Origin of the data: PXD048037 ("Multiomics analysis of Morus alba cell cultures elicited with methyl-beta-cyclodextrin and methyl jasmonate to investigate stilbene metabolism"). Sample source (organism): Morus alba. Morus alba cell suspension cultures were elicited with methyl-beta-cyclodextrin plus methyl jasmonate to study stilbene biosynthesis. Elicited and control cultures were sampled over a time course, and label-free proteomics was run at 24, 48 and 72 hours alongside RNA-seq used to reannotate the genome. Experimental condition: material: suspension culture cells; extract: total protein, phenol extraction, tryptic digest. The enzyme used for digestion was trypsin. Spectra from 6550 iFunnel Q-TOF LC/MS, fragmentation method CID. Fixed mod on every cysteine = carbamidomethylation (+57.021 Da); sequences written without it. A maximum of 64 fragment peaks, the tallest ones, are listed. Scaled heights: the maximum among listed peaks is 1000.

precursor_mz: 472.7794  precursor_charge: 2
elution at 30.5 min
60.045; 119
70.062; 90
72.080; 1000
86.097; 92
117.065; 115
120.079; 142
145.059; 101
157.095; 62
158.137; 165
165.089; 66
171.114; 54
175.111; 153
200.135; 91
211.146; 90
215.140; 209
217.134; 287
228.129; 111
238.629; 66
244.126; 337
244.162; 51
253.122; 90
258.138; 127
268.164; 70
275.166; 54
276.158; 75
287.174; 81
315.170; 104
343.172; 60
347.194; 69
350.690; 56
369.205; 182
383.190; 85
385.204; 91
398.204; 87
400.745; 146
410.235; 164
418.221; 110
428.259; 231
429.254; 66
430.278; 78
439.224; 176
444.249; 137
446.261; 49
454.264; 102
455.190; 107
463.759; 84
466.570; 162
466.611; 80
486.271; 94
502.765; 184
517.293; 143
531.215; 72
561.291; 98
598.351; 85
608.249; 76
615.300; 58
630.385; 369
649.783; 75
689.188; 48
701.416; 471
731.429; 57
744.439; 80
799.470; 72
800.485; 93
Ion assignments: {"276.158": "y2 +EK", "347.194": "y3 +A", "517.293": "y5 +VA", "630.385": "y6 +L", "701.416": "y7 +A", "800.485": "y8 +V", "400.745": "y8^2", "429.254": "y9^2 +G", "145.059": "b2 +SG", "244.126": "b3 +V", "315.170": "b4 +A", "428.259": "b5 +L", "598.351": "b7 +VA", "410.235": "b5-H2O", "60.045": "a1", "117.065": "a2", "157.095": "int(GV)", "72.080": "imm(V)", "86.097": "imm(L/I)"}
Call: SGVALVAAEK [fairly high, 90%]
Modified residues: none
Bonds covered: 7 of 9
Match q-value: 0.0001
Protein: glycine--tRNA ligase (L484_013137, W9RM55)
Residues: 435-444
Neutral mass: 943.544 Da